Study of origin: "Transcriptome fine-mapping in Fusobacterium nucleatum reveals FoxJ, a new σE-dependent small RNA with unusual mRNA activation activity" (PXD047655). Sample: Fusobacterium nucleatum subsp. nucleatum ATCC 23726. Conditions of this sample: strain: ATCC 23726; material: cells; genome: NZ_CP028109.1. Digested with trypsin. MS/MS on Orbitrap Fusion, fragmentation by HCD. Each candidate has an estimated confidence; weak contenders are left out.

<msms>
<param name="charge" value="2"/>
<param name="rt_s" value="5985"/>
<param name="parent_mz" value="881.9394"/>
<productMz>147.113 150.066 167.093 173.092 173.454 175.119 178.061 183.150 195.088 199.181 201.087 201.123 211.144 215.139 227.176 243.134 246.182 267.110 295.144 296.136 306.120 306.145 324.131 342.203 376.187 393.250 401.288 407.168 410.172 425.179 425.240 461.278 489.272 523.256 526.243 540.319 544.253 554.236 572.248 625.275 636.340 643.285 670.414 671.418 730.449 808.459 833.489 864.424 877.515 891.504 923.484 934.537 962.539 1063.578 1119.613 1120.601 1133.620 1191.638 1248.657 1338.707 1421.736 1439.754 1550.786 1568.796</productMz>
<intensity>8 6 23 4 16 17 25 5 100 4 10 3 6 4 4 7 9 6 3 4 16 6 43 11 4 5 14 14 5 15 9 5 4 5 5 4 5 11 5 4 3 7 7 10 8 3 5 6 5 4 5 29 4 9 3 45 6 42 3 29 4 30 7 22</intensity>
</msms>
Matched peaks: a2+ 167.093 | y1+ 175.119 | b2+ 195.088 | internal-LI-CO 199.181 | internal-SL 201.123 | internal-LE-CO 215.139 | internal-LI 227.176 | internal-LE 243.134 | internal-HE 267.110 | a3+ 296.136 | b3-H2O+ 306.120 | b3+ 324.131 | y3+ 401.288 | b4-H2O+ 407.168 | b4+ 425.179 | a5+ 544.253 | b5-H2O+ 554.236 | b5+ 572.248 | b6-H2O+ 625.275 | b6+ 643.285 | y6+ 730.449 | y7+ 877.515 | y8+ 934.537 | y9+ 1063.578 | y10+ 1120.601 | y11+ 1191.638 | y12+ 1338.707 | y13-H2O+ 1421.736 | y13+ 1439.754 | y14-H2O+ 1550.786 | y14+ 1568.796
Ranked matches: {"GHETFAGEGFSLELIR": "uncertain, 50%", "GHETFAGEGFSIELIR": "uncertain, 50%"}
The sequence fits with Ile and with Leu.
Observed mass: 1761.864 Da